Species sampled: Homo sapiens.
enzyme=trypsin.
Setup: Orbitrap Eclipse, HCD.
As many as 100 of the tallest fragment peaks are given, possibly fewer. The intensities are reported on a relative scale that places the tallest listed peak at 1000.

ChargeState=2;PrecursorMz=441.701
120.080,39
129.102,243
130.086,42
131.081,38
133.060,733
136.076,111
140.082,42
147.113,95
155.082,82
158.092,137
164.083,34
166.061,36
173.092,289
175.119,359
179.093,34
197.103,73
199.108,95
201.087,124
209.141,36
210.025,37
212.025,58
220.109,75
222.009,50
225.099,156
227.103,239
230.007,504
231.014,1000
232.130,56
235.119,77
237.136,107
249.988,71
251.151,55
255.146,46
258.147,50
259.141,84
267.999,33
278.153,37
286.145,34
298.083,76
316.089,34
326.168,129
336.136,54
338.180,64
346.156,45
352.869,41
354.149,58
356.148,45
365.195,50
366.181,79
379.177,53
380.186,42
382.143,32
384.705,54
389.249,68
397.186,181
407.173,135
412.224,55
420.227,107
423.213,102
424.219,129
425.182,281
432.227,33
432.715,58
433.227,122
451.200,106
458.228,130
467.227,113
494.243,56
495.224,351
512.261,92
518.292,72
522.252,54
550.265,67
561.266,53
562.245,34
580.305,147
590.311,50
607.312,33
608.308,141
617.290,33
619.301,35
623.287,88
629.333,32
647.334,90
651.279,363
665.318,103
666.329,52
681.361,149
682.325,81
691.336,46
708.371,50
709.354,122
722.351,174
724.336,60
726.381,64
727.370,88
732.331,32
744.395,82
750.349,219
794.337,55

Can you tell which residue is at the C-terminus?
Asparagine [N].

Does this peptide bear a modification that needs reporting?
Modifications to report: none.

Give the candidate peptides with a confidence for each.
1. AESHPEVN: high, 85%

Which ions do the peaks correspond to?
| m/z | ion |
|---|---|
| 133.060 | y1 |
| 173.092 | a2 |
| 201.087 | b2 |
| 232.130 | y2 |
| 397.186 | y7-H2O 2+ |
| 407.173 | b4-H2O |
| 425.182 | b4 |
| 451.200 | int(ESHP) |
| 458.228 | y4 |
| 623.287 | a6 |
| 651.279 | b6 |
| 682.325 | y6 |
| 722.351 | a7 |
| 732.331 | b7-H2O |
| 750.349 | b7 |
| 794.337 | y7-NH3 |

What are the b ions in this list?
b2, b4, b6 and b7.

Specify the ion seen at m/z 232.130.
Assignment for m/z 232.130: y2, i.e. the last 2 residues (VN), charge 1+.

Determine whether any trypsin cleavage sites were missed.
None were missed.